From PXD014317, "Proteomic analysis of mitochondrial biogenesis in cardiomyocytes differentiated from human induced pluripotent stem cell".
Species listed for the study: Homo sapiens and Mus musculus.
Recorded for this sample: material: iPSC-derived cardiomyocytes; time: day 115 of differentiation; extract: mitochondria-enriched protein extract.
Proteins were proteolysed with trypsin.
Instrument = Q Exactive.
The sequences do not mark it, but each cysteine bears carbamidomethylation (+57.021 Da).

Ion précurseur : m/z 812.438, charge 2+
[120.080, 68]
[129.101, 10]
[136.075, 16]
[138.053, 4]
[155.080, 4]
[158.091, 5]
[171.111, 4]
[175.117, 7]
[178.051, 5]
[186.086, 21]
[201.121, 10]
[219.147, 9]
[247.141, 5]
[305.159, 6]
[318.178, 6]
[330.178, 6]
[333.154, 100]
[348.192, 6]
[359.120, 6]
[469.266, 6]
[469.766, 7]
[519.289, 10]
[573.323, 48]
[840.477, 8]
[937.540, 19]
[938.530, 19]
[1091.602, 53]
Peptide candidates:
- NAFVTPGPPGIPEVTK, very likely
Mods: none
Formula: C75H118N18O22
Calculated monoisotopic mass: 1622.8668 Da
Intensity explained: 88%
Bonds covered: 6 of 15
From protein: Titin (TTN, Q8WZ42)
Residues: 27988-28003
Taxon: Homo sapiens
Annotated peaks: 120.080 (immonium F); 129.101 (y1-H2O); 155.080 (int(PG)); 158.091 (a2); 171.111 (int(GI)); 186.086 (b2); 201.121 (int(VT)); 219.147 (int(FV-CO)); 247.141 (int(FV)); 305.159 (a3); 318.178 (int(AFV)); 330.178 (int(FVT-H2O)); 333.154 (b3); 348.192 (int(FVT)); 469.266 (y9++); 469.766 (y9++ isotope); 519.289 (int(PGPPGI)); 573.323 (y5); 840.477 (y8); 937.540 (y9); 1091.602 (y11)